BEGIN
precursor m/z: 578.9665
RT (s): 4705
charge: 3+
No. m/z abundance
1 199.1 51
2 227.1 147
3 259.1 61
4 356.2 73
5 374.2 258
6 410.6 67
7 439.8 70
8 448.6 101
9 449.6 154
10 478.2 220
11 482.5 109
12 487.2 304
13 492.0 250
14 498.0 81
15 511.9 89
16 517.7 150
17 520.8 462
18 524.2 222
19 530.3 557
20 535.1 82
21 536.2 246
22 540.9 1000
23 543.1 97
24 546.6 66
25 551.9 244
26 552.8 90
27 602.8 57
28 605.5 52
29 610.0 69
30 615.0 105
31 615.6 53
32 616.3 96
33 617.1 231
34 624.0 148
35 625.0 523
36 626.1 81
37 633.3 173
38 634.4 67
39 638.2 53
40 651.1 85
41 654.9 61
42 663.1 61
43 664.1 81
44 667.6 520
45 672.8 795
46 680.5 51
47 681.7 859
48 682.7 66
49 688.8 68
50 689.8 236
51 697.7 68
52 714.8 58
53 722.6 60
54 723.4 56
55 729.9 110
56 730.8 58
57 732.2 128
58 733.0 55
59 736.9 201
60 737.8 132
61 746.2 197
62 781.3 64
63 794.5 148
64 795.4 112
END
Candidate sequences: {"DRMTEALRFKLPEE": "near certain, 99%"}
Mods: none
Formula: C75H123N21O24S
Precursor mass error: +0.4 ppm
Bond coverage: 6 of 13
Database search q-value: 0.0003
Neutral mass: 1733.878 Da
Residues whose order the peaks leave open: R2-E5, A6-K10
Annotated peaks: 259.1 = y2-H2O, 356.2 = y3-H2O, 374.2 = y3, 530.3 = b13+++, 540.9 = y13+++, 551.9 = y9++ or b9-H2O++, 625.0 = b10++, 633.3 = b5, 634.4 = b5 M+1, 681.7 = b11++, 729.9 = b12++, 794.5 = b13++

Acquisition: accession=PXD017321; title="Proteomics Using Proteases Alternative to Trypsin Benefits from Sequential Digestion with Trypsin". The sample is from Schizosaccharomyces pombe OY26. Experimental condition: strain: oy26; material: whole cell lysate; extract: in-gel digest with AspN. The digestion used Asp-N. Peptides were fragmented with CID and the spectra were recorded on LTQ Orbitrap Elite. Low-resolution MS/MS; allow 0.5 m/z on fragment masses.